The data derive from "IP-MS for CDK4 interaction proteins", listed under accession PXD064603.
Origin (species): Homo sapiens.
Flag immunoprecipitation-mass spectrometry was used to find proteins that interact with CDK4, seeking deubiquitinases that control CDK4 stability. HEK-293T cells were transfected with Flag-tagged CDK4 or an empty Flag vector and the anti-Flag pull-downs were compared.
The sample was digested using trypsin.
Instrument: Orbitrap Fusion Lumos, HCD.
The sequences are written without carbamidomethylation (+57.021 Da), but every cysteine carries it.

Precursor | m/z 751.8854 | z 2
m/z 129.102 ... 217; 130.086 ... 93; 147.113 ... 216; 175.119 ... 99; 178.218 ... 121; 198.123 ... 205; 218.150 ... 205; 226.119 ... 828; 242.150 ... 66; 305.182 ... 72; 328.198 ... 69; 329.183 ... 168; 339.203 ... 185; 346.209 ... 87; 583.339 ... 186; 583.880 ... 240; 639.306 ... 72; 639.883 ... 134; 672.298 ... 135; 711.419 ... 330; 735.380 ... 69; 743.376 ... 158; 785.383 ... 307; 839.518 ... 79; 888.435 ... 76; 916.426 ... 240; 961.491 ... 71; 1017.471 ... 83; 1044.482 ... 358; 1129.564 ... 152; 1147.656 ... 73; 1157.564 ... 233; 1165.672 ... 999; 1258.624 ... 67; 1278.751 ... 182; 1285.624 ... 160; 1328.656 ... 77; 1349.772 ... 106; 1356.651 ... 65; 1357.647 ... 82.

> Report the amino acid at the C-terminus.
Lysine, written K.

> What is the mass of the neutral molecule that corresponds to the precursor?
By the relation M = (m/z − 1.00728) × 2, M is 1501.756 Da.

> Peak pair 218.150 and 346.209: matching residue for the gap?
The gap amounts to 128.059; the matching residue is glutamine (Q) at residue mass 128.059.

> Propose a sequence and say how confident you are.
RQEEELMQLQAK 99%

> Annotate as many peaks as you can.
y1-H2O+ 129.10; y1-NH3+ 130.09; y1+ 147.11; y2+ 218.15; y3-H2O+ 328.20; y3-NH3+ 329.18; y3+ 346.21; b5+ 672.30; p-NH3++ 743.38; b6+ 785.38; b7+ 916.43; b8+ 1044.48; a9+ 1129.56; b9+ 1157.56; b10+ 1285.62; y11-H2O+ 1328.66; b11+ 1356.65; b11+ isotope 1357.65

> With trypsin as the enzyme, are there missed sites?
1 in total, after R1.

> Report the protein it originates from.
Tyrosine-protein phosphatase non-receptor type 13 (PTPN13, Q12923), residues 482 to 493.

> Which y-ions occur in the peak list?
y1, y2 and y3.

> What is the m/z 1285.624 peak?
It is b10+ at m/z 1285.624: the first 10 residues (RQEEELMQLQ), charge 1+.